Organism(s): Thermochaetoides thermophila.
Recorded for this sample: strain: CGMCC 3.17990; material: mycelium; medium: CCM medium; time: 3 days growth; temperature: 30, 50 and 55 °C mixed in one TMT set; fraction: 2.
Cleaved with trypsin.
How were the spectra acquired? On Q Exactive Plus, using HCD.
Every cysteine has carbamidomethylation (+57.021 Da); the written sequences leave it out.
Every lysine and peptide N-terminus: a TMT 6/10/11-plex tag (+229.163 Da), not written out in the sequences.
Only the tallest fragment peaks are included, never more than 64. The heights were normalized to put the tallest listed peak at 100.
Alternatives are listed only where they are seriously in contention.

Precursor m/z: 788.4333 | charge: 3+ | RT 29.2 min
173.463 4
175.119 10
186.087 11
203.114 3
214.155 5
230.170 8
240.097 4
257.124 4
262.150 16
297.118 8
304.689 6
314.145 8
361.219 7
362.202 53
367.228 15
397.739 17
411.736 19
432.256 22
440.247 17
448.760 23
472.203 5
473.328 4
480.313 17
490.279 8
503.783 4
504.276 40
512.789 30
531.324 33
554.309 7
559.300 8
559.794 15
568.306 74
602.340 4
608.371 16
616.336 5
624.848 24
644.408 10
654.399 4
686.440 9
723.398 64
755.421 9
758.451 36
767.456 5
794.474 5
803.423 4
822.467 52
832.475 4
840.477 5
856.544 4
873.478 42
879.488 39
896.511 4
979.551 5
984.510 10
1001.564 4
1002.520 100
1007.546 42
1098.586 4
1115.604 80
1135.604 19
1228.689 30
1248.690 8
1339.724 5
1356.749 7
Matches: {"HLQDVGQQLIEDNIVAVSR": "99%"}
Modifications: only the fixed ones; Mass error: -1.1 ppm; Backbone bonds with an ion: 18 of 18; Source protein: 26S proteasome regulatory subunit rpn11-like protein (CTHT_0055580, G0SC18); Position in protein: 286-304; Organism: Chaetomium thermophilum; Residues the ladder does not order: none
Annotated peaks: [(175.119, "y1"), (262.150, "y2"), (361.219, "y3"), (432.256, "y4"), (531.324, "y5"), (644.408, "y6"), (758.451, "y7"), (873.478, "y8"), (1002.520, "y9"), (1115.604, "y10"), (1228.689, "y11"), (1356.749, "y12"), (367.228, "b1"), (480.313, "b2"), (608.371, "b3"), (304.689, "b3(2+)"), (723.398, "b4"), (362.202, "b4(2+)"), (822.467, "b5"), (411.736, "b5(2+)"), (879.488, "b6"), (440.247, "b6(2+)"), (1007.546, "b7"), (504.276, "b7(2+)"), (1135.604, "b8"), (568.306, "b8(2+)"), (1248.690, "b9"), (624.848, "b9(2+)"), (803.423, "b12(2+)"), (984.510, "y9-H2O"), (1098.586, "y10-NH3"), (1339.724, "y12-NH3"), (559.300, "b8-H2O(2+)"), (559.794, "b8-NH3(2+)"), (616.336, "b9-NH3(2+)"), (794.474, "a5"), (979.551, "a7"), (186.087, "int. GQ"), (257.124, "int. QQ"), (314.145, "int. GQQ"), (472.203, "int. IEDN"), (230.170, "whole tag")]